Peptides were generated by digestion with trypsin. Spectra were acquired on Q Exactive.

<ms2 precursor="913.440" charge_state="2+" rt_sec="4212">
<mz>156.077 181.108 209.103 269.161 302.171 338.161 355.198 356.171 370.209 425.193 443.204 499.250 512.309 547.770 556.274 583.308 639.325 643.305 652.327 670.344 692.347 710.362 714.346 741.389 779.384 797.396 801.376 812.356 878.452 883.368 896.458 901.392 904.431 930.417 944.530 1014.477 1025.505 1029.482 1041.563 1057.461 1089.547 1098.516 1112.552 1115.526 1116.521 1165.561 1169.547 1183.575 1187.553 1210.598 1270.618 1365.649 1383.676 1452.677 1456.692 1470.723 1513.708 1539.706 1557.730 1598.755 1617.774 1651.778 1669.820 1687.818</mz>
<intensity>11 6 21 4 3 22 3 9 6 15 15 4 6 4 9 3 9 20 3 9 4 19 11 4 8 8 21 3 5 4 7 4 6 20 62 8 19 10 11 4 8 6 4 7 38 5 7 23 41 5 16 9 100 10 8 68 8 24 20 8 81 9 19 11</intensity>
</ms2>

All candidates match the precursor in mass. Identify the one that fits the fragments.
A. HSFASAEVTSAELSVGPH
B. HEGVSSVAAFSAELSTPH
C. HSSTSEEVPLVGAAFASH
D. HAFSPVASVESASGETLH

D, namely HAFSPVASVESASGETLH.

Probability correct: 0.99
Interpreted peaks: y1 (156.08), a2 (181.11), b2 (209.10), y2 (269.16), b3-H2O (338.16), int(SPVA) (355.20), b3 (356.17), y3 (370.21), b4-H2O (425.19), b4 (443.20), y4 (499.25), b11-H2O(2+) (547.77), y5 (556.27), int(PVASVE) (583.31), b6 (639.33), y6 (643.31), y14(2+) (692.35), b7 (710.36), y7 (714.35), b8-H2O (779.38), b8 (797.40), y8 (801.38), b9-H2O (878.45), b9 (896.46), precursor-H2O(2+) (904.43), y9 (930.42), b10 (1025.51), y10 (1029.48), y11-H2O (1098.52), y11 (1116.52), b12-H2O (1165.56), y12-H2O (1169.55), b12 (1183.58), y12 (1187.55), b13 (1270.62), y14 (1383.68), y15 (1470.72), b16-H2O (1539.71), b16 (1557.73), y16 (1617.77)